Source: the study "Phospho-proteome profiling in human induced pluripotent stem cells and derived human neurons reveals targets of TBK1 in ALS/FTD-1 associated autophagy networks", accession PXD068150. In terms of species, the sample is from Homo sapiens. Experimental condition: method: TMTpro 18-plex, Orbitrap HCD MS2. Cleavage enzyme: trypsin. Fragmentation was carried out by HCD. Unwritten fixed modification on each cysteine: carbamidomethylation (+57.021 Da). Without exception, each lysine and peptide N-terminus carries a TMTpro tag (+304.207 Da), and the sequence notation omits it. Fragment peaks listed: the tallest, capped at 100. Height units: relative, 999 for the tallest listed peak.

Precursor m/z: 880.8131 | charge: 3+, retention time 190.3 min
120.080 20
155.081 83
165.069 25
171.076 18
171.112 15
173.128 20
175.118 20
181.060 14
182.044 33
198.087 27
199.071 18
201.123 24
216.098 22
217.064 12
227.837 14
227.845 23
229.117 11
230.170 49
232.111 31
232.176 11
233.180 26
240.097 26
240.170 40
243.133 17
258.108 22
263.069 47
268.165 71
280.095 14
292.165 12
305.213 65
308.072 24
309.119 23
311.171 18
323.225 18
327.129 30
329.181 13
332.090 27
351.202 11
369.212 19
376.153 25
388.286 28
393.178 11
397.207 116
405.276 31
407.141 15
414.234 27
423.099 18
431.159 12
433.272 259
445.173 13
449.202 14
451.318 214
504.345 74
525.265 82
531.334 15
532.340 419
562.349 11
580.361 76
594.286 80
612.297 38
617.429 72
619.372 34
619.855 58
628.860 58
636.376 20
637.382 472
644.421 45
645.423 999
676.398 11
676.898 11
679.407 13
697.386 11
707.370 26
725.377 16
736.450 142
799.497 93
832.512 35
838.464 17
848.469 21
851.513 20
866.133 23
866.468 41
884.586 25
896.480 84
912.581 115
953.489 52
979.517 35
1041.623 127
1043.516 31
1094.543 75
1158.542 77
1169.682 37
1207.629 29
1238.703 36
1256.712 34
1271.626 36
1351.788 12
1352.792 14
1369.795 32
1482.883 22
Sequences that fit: {"QVIPGLEQSLLDM(ox)CVGEK": "99%"}
Mods: oxidation on M13; Calculated monoisotopic mass: 2639.4160 Da; Share of listed intensity explained: 79%; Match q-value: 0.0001; Observed mass: 2639.417 Da; Stretches of unproven order: P4-G5
Peak identities:
* 451.318 = y1
* 580.361 = y2
* 637.382 = y3
* 736.450 = y4
* 896.480 = y5
* 1043.516 = y6
* 1158.542 = y7
* 1271.626 = y8
* 433.272 = b1
* 532.340 = b2
* 645.423 = b3
* 799.497 = b5
* 912.581 = b6
* 1041.623 = b7
* 1169.682 = b8
* 1256.712 = b9
* 1369.795 = b10
* 1482.883 = b11
* 562.349 = y2-H2O
* 619.372 = y3-H2O
* 979.517 = y6-CH4SO
* 1094.543 = y7-CH4SO
* 1207.629 = y8-CH4SO
* 1238.703 = b9-H2O
* 1351.788 = b10-H2O
* 405.276 = a1
* 504.345 = a2
* 617.429 = a3
* 884.586 = a6
* 155.081 = internal-PG
* 171.112 = internal-GL
* 173.128 = internal-SL-CO
* 198.087 = internal-QS-H2O
* 201.123 = internal-SL
* 216.098 = internal-QS
* 229.117 = internal-LD
* 240.097 = internal-EQ-H2O
* 243.133 = internal-LE
* 258.108 = internal-EQ
* 263.069 = internal-DM(ox)
* 268.165 = internal-IPG
* 308.072 = internal-M(ox)C
* 311.171 = internal-QSL-H2O
* 329.181 = internal-QSL
* 376.153 = internal-LDM(ox)
* 397.207 = internal-PGLE
* 407.141 = internal-M(ox)CV
* 423.099 = internal-DM(ox)C
* 525.265 = internal-PGLEQ
* 612.297 = internal-PGLEQS
* 305.213 = tag ion
* 1352.792 = b10-H2O M+1